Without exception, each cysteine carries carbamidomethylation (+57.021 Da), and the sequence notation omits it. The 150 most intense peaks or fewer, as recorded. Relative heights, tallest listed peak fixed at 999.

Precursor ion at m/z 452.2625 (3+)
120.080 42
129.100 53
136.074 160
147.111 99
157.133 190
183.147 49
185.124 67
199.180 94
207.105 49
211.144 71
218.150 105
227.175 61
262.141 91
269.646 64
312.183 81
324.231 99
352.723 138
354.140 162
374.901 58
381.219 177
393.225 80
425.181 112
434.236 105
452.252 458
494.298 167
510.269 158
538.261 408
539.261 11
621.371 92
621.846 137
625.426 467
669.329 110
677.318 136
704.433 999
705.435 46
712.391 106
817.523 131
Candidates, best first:
#1 LATDHIPILYAK	firm
Mods: none; Chemical formula: C64H103N15O17; Calculated monoisotopic mass: 1353.7656 Da; Bonds covered: 6 of 11; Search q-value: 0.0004; From protein: glutamine--fructose-6-phosphate transaminase (isomerizing) (Gfat2, Q9VAW3); Precursor neutral mass: 1353.766 Da; Residues the ladder does not order: L1-H5, P7-I8
Peak assignments: 704.433 y6, 538.261 b5, 157.133 a2, 381.219 y3, 494.298 y4, 354.140 internal TDH, 136.074 Y immonium, 510.269 a5, 352.723 y6++, 817.523 y7, 425.181 internal ATDH, 218.150 y2, 147.111 y1, 324.231 internal IPI, 199.180 internal IL-CO, 211.144 internal IP, 227.175 internal IL, 705.435 y6 M+1, 539.261 b5 M+1

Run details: The sample comes from Drosophila melanogaster. Affinity purification coupled to mass spectrometry was used to identify proteins associated with four Polycomb Response Element DNA-binding factors (Combgap, Psq, Zeste and Adf1) in Drosophila. Nuclear extracts from S2 cells were immunoprecipitated with polyclonal antibodies against each factor or with non-immune rabbit IgG as a control, each in triplicate. Recorded for this sample: strain: S2 cells; material: nuclear extract; extract: immunoprecipitation eluate. Enzyme used for proteolysis: trypsin. Instrument for these spectra: Orbitrap Fusion Lumos.